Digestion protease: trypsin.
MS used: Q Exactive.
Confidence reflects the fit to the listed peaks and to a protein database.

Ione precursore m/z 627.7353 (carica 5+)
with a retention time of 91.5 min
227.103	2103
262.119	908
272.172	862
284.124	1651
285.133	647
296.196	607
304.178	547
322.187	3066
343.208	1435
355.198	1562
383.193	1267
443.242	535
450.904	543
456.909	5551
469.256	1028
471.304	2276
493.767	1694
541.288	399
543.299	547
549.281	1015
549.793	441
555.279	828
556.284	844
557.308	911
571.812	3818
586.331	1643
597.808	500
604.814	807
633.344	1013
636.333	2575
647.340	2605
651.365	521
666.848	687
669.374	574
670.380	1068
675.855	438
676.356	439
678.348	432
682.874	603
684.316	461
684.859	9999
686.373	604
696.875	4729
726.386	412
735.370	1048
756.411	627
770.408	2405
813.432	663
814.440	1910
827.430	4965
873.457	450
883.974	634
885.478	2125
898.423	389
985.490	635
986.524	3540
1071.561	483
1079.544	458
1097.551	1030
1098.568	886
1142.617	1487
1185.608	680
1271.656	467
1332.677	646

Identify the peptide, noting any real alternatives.
AIHFSLGFSHPVVFNLPEGVTAEVDKAPR - 99%

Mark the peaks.
int. PE (227.10), int. FN (262.12), y2 (272.17), int. PEG (284.12), int. HF (285.13), int. PVV (296.20), b3-H2O (304.18), b3 (322.19), y3 (343.21), int. PEGV (383.19), y8++ (443.24), y13+++ (456.91), b4 (469.26), y4 (471.30), y9++ (493.77), y10++ (543.30), b10++ (549.28), int. PEGVTA (555.28), b5 (556.28), int. PVVFN (557.31), y11++ (571.81), y5 (586.33), b11++ (597.81), y12++ (636.33), b12++ (647.34), b6-H2O (651.37), b6 (669.37), y13-H2O++ (675.86), y13-H2O++ isotope (676.36), y13++ (684.86), b13++ (696.88), b7 (726.39), b14++ (770.41), y7 (814.44), b15++ (827.43), b8 (873.46), b16++ (883.97), y8 (885.48), y9 (986.52), b10-H2O (1079.54), b10 (1097.55), y11 (1142.62), y12 (1271.66), b25++ (1332.68)

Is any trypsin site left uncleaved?
The sequence shows 1: after K26.

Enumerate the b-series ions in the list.
b3, b4, b5, b6, b7, b8, b10, b11, b12, b13, b14, b15, b16 and b25.

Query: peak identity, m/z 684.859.
m/z 684.859 is assigned as y13++, that is, the last 13 residues (PEGVTAEVDKAPR), charge 2+.

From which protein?
Large ribosomal subunit protein uL6 (rplF, Q1D760), residues 102 to 130.